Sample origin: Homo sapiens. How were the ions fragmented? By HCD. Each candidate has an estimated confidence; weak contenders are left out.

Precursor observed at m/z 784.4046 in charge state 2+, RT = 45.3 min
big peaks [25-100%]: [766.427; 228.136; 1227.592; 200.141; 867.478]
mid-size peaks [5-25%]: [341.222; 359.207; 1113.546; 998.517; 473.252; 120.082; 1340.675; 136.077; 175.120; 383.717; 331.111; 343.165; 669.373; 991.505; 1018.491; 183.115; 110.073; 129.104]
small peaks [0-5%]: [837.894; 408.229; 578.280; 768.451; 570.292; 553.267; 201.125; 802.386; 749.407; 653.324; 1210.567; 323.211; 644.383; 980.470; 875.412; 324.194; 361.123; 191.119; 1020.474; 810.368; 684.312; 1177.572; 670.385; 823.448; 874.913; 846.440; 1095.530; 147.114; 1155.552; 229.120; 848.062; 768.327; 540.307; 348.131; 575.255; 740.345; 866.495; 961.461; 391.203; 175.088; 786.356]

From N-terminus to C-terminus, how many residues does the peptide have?
A total of 14 residues.

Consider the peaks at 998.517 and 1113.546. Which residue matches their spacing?
Gap of 115.029 observed, consistent with residue mass 115.027 for aspartate (D).

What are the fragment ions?
y1 at 175.120; y3 at 359.207; y4 at 473.252; y6 at 669.373; y7 at 766.427; y7^2 at 383.717; y8 at 867.478; y9 at 998.517; y10 at 1113.546; y11 at 1227.592; y12 at 1340.675; b2 at 228.136; b3 at 341.222; b5 at 570.292; b7 at 802.386; y7-17 at 749.407; y10-18 at 1095.530; y11-17 at 1210.567; b3-18 at 323.211; b3-17 at 324.194; b5-17 at 553.267; b6-17 at 684.312; a2 at 200.141; internal LND at 343.165; internal NDM at 361.123; internal PPVN at 408.229

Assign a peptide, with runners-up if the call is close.
NLLNDMTPPVNPSR, high, 99%

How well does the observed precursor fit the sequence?
Expected m/z 784.3985; deviation +7.8 ppm.